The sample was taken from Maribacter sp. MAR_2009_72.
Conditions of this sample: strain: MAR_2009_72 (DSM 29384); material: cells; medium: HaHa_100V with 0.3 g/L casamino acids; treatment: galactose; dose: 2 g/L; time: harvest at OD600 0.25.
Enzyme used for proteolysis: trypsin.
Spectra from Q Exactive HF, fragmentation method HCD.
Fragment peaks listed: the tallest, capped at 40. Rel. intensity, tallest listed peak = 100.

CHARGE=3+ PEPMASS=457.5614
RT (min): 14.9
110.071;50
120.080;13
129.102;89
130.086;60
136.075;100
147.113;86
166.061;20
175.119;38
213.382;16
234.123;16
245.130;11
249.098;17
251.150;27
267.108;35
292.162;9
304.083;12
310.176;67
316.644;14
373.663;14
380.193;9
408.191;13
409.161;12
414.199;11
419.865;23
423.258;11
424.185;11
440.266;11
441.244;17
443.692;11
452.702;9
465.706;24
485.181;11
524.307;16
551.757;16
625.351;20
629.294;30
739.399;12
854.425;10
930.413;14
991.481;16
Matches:
- IHEHDNTTIYK	99%
PTMs: none
Mass error: -0.2 ppm
Matched intensity: 77%
Bond coverage: 10 of 10
Precursor neutral mass: 1369.662 Da
Residues whose order the peaks leave open: none
Fragment assignments: 110.071 imm. H, 129.102 y1-H2O, 130.086 y1-NH3, 136.075 imm. Y, 147.113 y1, 249.098 int(HE-H2O), 251.150 b2, 267.108 int(HE), 310.176 y2, 316.644 b5++, 373.663 b6++, 380.193 b3, 419.865 y10+++, 423.258 y3, 424.185 b7++, 465.706 b8-H2O++, 524.307 y4, 551.757 y9-H2O++, 625.351 y5, 629.294 y10++, 739.399 y6, 854.425 y7, 930.413 b8-H2O, 991.481 y8